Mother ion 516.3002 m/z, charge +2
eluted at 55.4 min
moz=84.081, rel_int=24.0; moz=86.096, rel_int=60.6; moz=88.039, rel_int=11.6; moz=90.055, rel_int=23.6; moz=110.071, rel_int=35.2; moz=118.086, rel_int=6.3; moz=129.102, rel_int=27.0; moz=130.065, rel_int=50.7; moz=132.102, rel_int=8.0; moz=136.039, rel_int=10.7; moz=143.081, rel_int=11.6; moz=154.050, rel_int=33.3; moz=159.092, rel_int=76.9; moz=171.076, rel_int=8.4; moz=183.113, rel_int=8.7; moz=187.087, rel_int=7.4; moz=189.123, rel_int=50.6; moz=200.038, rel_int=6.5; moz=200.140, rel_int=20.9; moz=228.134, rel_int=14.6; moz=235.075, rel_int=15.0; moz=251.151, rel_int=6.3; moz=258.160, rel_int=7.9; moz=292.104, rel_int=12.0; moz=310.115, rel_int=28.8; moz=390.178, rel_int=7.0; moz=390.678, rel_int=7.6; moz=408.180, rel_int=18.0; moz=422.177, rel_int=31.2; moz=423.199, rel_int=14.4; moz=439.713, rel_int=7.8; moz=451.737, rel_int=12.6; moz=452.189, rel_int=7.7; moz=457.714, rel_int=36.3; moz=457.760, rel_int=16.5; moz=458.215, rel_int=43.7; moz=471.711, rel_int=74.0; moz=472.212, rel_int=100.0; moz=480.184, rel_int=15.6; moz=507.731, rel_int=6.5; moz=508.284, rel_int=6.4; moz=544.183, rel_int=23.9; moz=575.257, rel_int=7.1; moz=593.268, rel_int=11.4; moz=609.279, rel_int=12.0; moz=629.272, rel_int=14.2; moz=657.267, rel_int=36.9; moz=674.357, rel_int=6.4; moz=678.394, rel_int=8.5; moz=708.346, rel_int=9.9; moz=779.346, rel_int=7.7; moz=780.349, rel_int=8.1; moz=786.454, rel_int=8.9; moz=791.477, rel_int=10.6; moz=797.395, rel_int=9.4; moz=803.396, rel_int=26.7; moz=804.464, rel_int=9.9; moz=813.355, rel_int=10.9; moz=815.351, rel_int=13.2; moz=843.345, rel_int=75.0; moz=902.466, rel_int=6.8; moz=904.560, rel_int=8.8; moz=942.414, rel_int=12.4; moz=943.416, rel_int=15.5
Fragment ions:
| m/z | ion |
|---|---|
| 118.09 | y(1) |
| 804.46 | y(7) |
| 228.13 | b(2) |
| 786.45 | b(7) |
| 457.76 | b(8)++ |
| 200.14 | a(2) |
| 84.08 | imm(K-NH3) |
| 86.10 | imm(L/I) |
Proposed peptide: NLM(+15.99)VKAIQV, 0.90
Monoisotopic mass: 1030.5845 Da
Precursor mass error: +1.3 ppm
Matched intensity: 12%
Cleavages seen: 3 of 8
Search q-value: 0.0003
Order not fixed by the main ion series: N1-L2, M3-I7
Another precursor seems to contribute: SM(+15.99)GDHLWVA (2+, m/z 516.23): y(1) 90.06, y(2) 189.12, b(2) 235.08, b(5) 544.18, b(6) 657.27, y(7) 797.40, b(7) 843.35, b(8) 942.41

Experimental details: The sample was sourced from Homo sapiens. Sample details: run type: fraction series; strain: SK-N-MC expressing HLA-A*02:01; material: cells; health: Ewing sarcoma; treatment: interferon gamma; dose: 100 IU/mL; time: 24 h; extract: HLA class I peptides (bb7.2 immunoprecipitation); fraction: 2. Undigested sample; no protease applied. Instrument and fragmentation method: Orbitrap Fusion, HCD.